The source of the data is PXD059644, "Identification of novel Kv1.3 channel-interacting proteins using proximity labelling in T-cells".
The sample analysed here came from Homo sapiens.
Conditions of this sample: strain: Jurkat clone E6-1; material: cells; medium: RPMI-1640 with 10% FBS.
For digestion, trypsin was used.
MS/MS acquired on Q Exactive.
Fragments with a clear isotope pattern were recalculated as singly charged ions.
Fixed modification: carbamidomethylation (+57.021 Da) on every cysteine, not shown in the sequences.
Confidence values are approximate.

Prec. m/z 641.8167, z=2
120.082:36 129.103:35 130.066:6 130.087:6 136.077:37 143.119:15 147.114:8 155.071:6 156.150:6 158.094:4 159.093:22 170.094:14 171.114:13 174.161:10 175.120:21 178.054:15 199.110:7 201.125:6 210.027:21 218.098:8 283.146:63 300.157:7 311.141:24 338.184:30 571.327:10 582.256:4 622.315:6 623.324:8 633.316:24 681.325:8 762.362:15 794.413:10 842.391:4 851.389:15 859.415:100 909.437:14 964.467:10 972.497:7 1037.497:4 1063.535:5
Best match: FYIPEGCIQR
Probability: 99%
Mods: only the fixed ones | Formula: C58H87N15O16S | Calculated mass: 1281.6176 Da | Mass error: +1.0 ppm | Organism: Homo sapiens | Precursor neutral mass: 1281.619 Da
Identified fragments:
ion	m/z
immonium F	120.082
immonium Y	136.077
y1-NH3	158.094
y1	175.120
a2	283.146
b2	311.141
y5	633.316
y6	762.362
y7-NH3	842.391
y7	859.415
y8	972.497